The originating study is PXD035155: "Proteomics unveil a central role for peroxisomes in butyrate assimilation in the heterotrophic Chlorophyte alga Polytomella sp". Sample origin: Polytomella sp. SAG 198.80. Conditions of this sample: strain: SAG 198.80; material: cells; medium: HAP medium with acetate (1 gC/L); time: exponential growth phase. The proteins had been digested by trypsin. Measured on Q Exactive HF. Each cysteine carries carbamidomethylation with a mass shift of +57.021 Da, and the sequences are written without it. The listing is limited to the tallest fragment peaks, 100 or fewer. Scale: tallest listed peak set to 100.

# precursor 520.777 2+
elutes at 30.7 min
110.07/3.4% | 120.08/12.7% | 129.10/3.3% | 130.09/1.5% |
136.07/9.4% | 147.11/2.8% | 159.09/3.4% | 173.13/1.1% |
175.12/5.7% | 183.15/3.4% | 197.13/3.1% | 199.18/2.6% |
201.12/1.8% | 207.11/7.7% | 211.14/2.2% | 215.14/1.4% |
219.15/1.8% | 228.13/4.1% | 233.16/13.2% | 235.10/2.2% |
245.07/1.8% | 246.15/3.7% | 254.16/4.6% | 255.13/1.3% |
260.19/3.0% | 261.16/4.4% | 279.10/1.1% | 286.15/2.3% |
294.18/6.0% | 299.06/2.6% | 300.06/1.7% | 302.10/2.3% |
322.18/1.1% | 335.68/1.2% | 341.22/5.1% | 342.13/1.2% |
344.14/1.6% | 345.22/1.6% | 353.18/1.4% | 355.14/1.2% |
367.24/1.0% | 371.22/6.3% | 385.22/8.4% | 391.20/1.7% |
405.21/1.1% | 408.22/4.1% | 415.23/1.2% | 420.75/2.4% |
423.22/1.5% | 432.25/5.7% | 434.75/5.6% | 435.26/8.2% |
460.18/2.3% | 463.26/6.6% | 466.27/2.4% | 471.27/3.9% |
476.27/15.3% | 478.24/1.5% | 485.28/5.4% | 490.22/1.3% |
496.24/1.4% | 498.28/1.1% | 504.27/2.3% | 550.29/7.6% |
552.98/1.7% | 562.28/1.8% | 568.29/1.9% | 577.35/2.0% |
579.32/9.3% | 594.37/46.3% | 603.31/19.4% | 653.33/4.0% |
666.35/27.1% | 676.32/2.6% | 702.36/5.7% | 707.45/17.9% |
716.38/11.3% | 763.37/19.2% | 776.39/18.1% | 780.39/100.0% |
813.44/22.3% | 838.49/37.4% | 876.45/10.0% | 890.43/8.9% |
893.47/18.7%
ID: FLNSFSGLR
Estimated confidence: 99%
Modified residues: none; Share of listed intensity explained: 37%; Source protein: SAC domain-containing protein (PPAR00522_LOCUS1288, A0A7S0URE1); Observed mass: 1039.539 Da; Residues the ladder does not order: G7-L8
Fragment ions:
  175.12 y(1)
  345.22 y(3)
  432.25 y(4)
  579.32 y(5)
  666.35 y(6)
  780.39 y(7)
  893.47 y(8)
  261.16 b(2)
  415.23 y(4)-NH3
  763.37 y(7)-NH3
  876.45 y(8)-NH3
  233.16 a(2)
  405.21 int. FSGL
  120.08 imm(F)
Probably mixed in: AYDEGWMIPRPPK [z=3] - y(1) 147.11, b(2) 235.10, y(3) 341.22, y(5) 594.37, y(6) 707.45, y(7) 838.49